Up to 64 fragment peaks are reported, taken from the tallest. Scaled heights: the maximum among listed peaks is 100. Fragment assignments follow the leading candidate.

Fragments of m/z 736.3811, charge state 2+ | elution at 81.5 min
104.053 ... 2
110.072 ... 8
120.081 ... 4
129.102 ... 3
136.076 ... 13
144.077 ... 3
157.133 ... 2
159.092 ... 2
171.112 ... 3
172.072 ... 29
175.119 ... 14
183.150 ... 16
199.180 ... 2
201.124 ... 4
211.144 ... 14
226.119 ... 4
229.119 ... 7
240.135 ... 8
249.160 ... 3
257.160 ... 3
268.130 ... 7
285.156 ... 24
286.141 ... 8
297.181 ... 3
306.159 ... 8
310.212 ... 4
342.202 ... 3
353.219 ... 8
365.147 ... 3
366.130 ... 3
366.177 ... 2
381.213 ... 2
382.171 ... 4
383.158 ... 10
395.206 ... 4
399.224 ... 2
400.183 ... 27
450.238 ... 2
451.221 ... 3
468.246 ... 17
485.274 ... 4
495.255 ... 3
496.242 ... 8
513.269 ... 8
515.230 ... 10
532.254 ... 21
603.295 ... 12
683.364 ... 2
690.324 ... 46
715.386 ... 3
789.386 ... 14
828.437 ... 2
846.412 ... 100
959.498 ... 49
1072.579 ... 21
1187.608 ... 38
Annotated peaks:
m/z 846.412: y8
m/z 959.498: y9
m/z 690.324: y6
m/z 1187.608: y11
m/z 172.072: b2
m/z 400.183: b4
m/z 285.156: b3
m/z 532.254: y4
m/z 1072.579: y10
m/z 789.386: y7
m/z 603.295: y5
m/z 383.158: b4-NH3
m/z 515.230: y4-NH3
m/z 286.141: GLD internal
m/z 306.159: y2
m/z 513.269: b5
m/z 496.242: b5-NH3
m/z 229.119: LD internal
m/z 268.130: b3-NH3
m/z 201.124: LD-CO internal
m/z 485.274: a5
m/z 382.171: b4-H2O
m/z 495.255: b5-H2O
m/z 144.077: a2
m/z 171.112: GL internal
m/z 257.160: a3
m/z 342.202: LDL internal
m/z 104.053: Imm-M
m/z 399.224: GLDL internal
Putative peptide: NGLDLLGVSAPERM
Assignment confidence: 99%
Alternative assignments: -
Mods: none; Formula: C62H106N18O21S; Calculated mass: 1470.7501 Da; Precursor mass error: -1.6 ppm; Explained intensity: 76%; Bond coverage: 10 of 13; Precursor neutral mass: 1470.748 Da; Order taken from the database: N1-G2, P11-E12, R13-M14

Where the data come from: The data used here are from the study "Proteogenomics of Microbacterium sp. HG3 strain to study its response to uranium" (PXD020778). The sample comes from Microbacterium sp. Experimental condition: strain: HG3. For digestion, trypsin was used. Spectra were acquired on Q Exactive HF.